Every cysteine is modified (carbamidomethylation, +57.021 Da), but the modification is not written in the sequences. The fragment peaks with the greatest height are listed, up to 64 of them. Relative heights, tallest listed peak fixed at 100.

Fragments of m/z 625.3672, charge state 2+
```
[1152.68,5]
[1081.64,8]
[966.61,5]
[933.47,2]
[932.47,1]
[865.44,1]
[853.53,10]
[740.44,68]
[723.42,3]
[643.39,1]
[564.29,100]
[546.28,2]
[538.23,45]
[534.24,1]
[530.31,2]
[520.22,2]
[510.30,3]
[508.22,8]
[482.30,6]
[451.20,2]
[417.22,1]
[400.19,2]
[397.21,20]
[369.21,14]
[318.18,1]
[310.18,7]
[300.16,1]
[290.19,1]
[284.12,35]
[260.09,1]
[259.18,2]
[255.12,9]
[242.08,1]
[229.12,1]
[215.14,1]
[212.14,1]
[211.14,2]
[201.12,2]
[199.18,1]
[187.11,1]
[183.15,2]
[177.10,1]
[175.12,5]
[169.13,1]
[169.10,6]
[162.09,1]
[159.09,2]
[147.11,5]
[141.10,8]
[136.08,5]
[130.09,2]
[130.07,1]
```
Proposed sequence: PADLLPILNQR
Estimated probability: 0.99
Other contenders: none
Calculated mass: 1248.7190 Da | Matched intensity: 50%
Explained peaks: 141.10: a2; 169.10: b2; 175.12: y1; 183.15: LP-CO internal; 201.12: DL-CO internal; 211.14: LP internal; 229.12: DL internal; 284.12: b3; 300.16: ADL internal; 369.21: a4; 397.21: b4; 400.19: y3-NH3; 417.22: y3; 482.30: a5; 510.30: b5; 530.31: y4; 643.39: y5; 723.42: y6-NH3; 740.44: y6; 853.53: y7; 966.61: y8; 1081.64: y9; 1152.68: y10

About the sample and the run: The sample analysed here came from Bombyx mori. Sample conditions: material: whole animal; time: pupa, day 3 post-pupation; stage: pupa. Digestion: trypsin. Spectra were acquired by HCD fragmentation; the instrument was Orbitrap Exploris 480.